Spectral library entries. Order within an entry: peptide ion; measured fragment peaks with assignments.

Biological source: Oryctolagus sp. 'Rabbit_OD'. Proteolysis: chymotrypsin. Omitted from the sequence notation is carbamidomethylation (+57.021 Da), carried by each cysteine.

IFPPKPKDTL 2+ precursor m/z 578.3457
120.082	39	immonium F
126.056	3	?
129.103	20	?
132.649	1	?
155.902	1	?
179.149	1	?
182.136	1	?
217.134	2	int(FP-CO)
226.157	27	int(PK)
233.168	47	a2
244.133	2	int(KD)
245.130	2	int(FP)
261.162	16	b2
323.210	8	int(PPK)
341.186	6	int(PKD)
341.932	1	?
373.175	2	?
382.719	2	?
399.742	7	y7++
414.234	1	?
439.268	3	y8-H2O++
442.233	2	int(PKDT)
448.270	100	y8++
521.804	2	y9++
555.317	2	y5-H2O
566.331	2	int(PKPKD)
573.328	27	y5
663.390	6	b6-NH3
701.420	6	y6
782.463	1	?
798.476	18	y7
799.489	2	?
895.531	41	y8
936.436	2	?
Posterior probability: 99%

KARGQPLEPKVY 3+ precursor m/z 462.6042
102.039	9	?
115.088	5	?
117.067	4	?
129.103	54	?
132.103	21	?
136.077	15	immonium Y
145.063	13	?
159.060	8	?
165.057	13	?
166.891	3	?
170.503	3	?
170.910	2	?
173.132	4	?
182.083	26	y1
183.151	11	?
187.055	56	?
201.125	5	?
211.146	3	?
219.136	46	?
226.157	57	?
240.140	3	?
244.077	75	?
248.655	3	?
251.071	18	?
257.931	2	?
258.148	18	?
262.654	6	b5-NH3++
271.167	4	b5++
276.158	5	?
281.153	12	y2
285.106	10	?
286.090	11	?
303.115	54	?
303.151	4	?
304.114	3	?
311.182	5	b6-NH3++
313.099	50	?
319.695	10	b6++
325.227	13	?
331.110	100	?
341.185	3	?
349.122	4	?
353.724	5	?
357.155	3	?
360.622	3	?
362.237	10	?
396.583	3	?
398.190	9	?
426.184	4	?
430.293	3	?
432.247	6	b8-NH3++
436.258	5	?
440.761	8	b8++
444.196	41	?
451.597	2	?
456.933	10	prec-NH3+++
506.306	11	y4
524.301	11	b5-NH3
541.330	11	b5
544.825	3	b10-NH3++
635.348	3	y5
751.465	3	b7
880.514	15	b8
1179.919	3	?
Posterior probability: 99%

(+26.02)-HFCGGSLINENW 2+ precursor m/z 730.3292
102.056	8	immonium E
102.240	4	?
102.759	3	?
103.852	4	?
110.072	4	immonium H
120.082	7	immonium F
130.066	6	?
136.088	39	a1
146.061	5	?
159.093	100	immonium W
164.083	38	b1
182.083	5	?
188.072	69	?
205.080	4	?
205.100	36	y1
212.582	6	?
212.603	5	?
216.100	8	int(NE-CO)
226.084	18	int(NE-H2O)
228.136	7	int(IN)
244.095	39	int(NE)
260.107	3	?
270.163	3	?
283.158	22	a2
285.089	14	?
302.117	26	y2-NH3
311.153	48	b2
319.143	25	y2
359.124	8	?
395.137	4	?
413.150	4	?
471.184	14	b3
481.200	4	?
545.203	6	y4-NH3
571.275	4	?
585.226	6	b5
654.251	31	b6-H2O
672.260	30	b6
721.823	29	prec-NH3++
757.349	17	a7
767.336	39	b7-H2O
785.350	30	b7
798.887	4	?
870.439	5	a8
898.429	57	b8
1012.468	26	b9
1114.493	6	?
1141.521	23	b10
1255.557	17	b11
1256.565	24	b11 isotope
1257.535	7	?
Posterior probability: 90%